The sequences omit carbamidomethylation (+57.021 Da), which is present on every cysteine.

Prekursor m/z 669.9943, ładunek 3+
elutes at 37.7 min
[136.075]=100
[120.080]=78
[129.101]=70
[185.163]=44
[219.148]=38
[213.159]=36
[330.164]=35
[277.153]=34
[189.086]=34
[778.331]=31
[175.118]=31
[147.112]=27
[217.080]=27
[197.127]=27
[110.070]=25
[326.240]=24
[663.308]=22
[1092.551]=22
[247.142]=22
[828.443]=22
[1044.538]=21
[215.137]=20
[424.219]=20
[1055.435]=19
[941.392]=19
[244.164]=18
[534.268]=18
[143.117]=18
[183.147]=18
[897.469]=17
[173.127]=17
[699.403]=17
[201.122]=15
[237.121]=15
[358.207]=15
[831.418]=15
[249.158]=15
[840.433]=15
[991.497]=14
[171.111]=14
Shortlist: {"SEPIKGDLLNYDEVMER": "99%"}
Mods: none
Chemical formula: C86H138N22O31S
Share of listed intensity explained: 29%
Bonds covered: 8 of 16
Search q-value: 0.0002
Stretches of unproven order: S1-E2, P3-L8, V14-E16
Ions assigned: imm(Y) = 136.075, y1+ = 175.118, a2+ = 189.086, b2+ = 217.080, y4+ = 534.268, y5+ = 663.308, y6+ = 778.331, b8+ = 840.433, y7+ = 941.392, y8+ = 1055.435

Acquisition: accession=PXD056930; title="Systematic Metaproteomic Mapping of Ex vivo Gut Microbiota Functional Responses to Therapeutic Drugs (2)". Ex vivo fecal microbiota cultured with drugs; proteins trypsin-digested; label-free nanoLC-MS/MS on C18 tip column, 1 h gradient, Orbitrap Exploris 480, DDA top-15 HCD. Recorded for this sample: organism: human gut metagenome; material: feces (ex vivo cultured gut microbiota). The protease used was trypsin. Tandem mass spectra were obtained on Orbitrap Exploris 480 by means of HCD fragmentation.